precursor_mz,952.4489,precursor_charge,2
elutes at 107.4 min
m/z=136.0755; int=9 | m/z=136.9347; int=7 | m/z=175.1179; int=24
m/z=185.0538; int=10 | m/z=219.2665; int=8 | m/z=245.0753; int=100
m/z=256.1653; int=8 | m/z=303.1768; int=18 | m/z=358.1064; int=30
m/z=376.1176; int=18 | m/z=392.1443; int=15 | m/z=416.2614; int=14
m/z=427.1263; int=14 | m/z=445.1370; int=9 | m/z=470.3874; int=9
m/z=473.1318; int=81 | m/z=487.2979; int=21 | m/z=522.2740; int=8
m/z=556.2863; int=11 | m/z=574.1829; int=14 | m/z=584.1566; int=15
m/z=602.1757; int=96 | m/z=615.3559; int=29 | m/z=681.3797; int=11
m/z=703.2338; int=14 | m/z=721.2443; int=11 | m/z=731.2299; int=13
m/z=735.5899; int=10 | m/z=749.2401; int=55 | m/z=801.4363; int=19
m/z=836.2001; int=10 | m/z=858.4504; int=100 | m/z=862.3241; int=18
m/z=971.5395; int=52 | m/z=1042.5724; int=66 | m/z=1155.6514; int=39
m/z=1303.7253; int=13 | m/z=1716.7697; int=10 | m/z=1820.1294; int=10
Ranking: {"(-17.03)-QDMDEFLALGWQAIQR": "secure, 99%"}
Elemental formula: C85H126N22O26S; Mass error: -5.3 ppm; Matched intensity: 84%; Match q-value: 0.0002; Taxon: Nitrospira moscoviensis; Observed mass: 1902.883 Da; Order not fixed by the main ion series: Q1-M3
Explained peaks:
- 175.1179: y1
- 245.0753: DE internal
- 303.1768: y2
- 358.1064: b3
- 376.1176: MDE internal
- 392.1443: DEF internal
- 416.2614: y3
- 445.1370: a4
- 473.1318: b4
- 487.2979: y4
- 574.1829: a5
- 584.1566: b5-H2O
- 602.1757: b5
- 615.3559: y5
- 721.2443: a6
- 731.2299: b6-H2O
- 749.2401: b6
- 801.4363: y6
- 858.4504: y7
- 862.3241: b7
- 971.5395: y8
- 1042.5724: y9
- 1155.6514: y10

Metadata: Sample species: Nitrospira moscoviensis. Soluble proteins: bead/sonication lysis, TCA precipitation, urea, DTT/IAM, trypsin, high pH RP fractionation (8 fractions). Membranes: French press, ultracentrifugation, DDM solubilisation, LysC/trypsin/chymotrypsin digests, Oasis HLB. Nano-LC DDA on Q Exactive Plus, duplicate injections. The peptides result from digestion with trypsin.